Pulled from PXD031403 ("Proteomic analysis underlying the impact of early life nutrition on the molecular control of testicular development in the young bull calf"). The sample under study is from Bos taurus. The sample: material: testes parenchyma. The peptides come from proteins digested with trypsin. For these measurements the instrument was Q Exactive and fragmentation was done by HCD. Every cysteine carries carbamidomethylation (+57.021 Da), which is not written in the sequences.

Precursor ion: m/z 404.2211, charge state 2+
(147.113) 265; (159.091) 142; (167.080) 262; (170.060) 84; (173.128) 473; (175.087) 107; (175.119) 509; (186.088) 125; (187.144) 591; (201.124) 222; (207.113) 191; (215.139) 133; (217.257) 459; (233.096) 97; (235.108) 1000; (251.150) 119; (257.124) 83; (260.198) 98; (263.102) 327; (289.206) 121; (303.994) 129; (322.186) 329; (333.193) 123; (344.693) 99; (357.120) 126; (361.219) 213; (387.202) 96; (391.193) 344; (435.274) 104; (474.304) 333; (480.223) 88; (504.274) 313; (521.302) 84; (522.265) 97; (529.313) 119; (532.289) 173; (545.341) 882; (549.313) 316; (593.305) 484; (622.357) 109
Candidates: {"DFAISVR": "very likely"}
Molecular formula: C36H58N10O11
Calculated mass: 806.4287 Da
Share of listed intensity explained: 33%
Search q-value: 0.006
Protein: Collagen type XV alpha 1 chain (COL15A1, F1MUC5)
Location: 86-92
Species: Bos taurus
Order taken from the database: D1-F2, S5-V6
Assignments: 175.119: y(1); 235.108: a(2); 263.102: b(2); 361.219: y(3); 474.304: y(4); 545.341: y(5)